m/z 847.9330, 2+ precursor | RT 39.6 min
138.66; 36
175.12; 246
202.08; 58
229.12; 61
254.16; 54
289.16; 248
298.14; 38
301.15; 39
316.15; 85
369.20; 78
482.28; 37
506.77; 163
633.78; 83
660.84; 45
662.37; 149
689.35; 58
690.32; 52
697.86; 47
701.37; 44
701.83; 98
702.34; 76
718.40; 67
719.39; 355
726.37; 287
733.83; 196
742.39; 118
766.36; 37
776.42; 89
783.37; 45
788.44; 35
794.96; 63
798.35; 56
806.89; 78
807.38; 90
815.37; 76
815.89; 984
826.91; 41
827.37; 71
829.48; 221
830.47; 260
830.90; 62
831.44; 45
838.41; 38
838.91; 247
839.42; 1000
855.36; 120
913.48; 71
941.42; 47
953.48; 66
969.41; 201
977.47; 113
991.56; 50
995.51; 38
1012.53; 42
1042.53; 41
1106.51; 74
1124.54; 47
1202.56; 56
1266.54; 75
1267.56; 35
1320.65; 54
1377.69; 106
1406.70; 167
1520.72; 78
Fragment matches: 175.12: y1, 289.16: y2, 742.39: y6, 1012.53: y8, 506.77: y8^2, 697.86: y12^2, 202.08: b2, 301.15: b3, 953.48: b9, 1406.70: b13, 995.51: y8-NH3, 1124.54: y9-NH3, 1320.65: y11-NH3, 660.84: y11-NH3^2, 1377.69: y12-NH3, 689.35: y12-NH3^2, 839.42: p-NH3^2
Putative peptide: NSVGPVENRPLNENR, 90%
Modified residues: none; Molecular formula: C69H115N25O25; Theoretical neutral mass: 1693.8496 Da; Precursor mass error: +1.1 ppm; Intensity explained: 32%; Backbone bonds with an ion: 6 of 14; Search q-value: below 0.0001; Precursor neutral mass: 1693.851 Da; Residues the ladder does not order: N1-S2, G4-E7, N8-R9, P10-E13
Likely co-fragmented peptide: VESLC[+57.0215]EHNPM[+15.9949]LGHR, 2+, precursor 847.89. Ions: 229.12: b2, 316.15: b3, 369.20: y3, 726.37: y6, 855.36: b7, 969.41: b8, 977.47: y8, 1106.51: y9, 1266.54: y10

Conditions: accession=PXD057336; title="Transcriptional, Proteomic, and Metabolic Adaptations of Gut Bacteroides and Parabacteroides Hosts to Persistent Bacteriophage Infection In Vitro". Protease for the digest: trypsin. These are HCD spectra acquired on Orbitrap Exploris 480.